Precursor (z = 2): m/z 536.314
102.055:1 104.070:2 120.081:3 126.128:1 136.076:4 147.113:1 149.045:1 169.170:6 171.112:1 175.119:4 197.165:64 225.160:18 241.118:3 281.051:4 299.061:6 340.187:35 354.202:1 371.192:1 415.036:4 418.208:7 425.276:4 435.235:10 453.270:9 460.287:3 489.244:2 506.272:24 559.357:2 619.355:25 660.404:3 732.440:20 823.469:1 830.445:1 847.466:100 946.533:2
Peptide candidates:
  (+26.02)-VVDLLAPYR	90%
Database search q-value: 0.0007
Neutral mass: 1070.613 Da
Explained peaks:
| m/z | ion |
|---|---|
| 175.119 | y1 |
| 435.235 | y3 |
| 506.272 | y4 |
| 619.355 | y5 |
| 732.440 | y6 |
| 847.466 | y7 |
| 946.533 | y8 |
| 225.160 | b2 |
| 340.187 | b3 |
| 453.270 | b4 |
| 418.208 | y3-NH3 |
| 489.244 | y4-NH3 |
| 830.445 | y7-NH3 |
| 197.165 | a2 |
| 425.276 | a4 |
| 136.076 | imm Y |

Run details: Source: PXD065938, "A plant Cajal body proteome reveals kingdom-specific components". Species sampled: Nicotiana benthamiana. Sample conditions: material: leaf nuclear fractions and isolated Cajal bodies; extract: fluorescence-activated sorted nuclei and particles, crosslink reversed; method: label-free, Orbitrap Exploris 480, top20 HCD; pooled peak list. For digestion, trypsin was used. Fragment peaks have been charge-reduced to 1+ wherever their charge could be determined.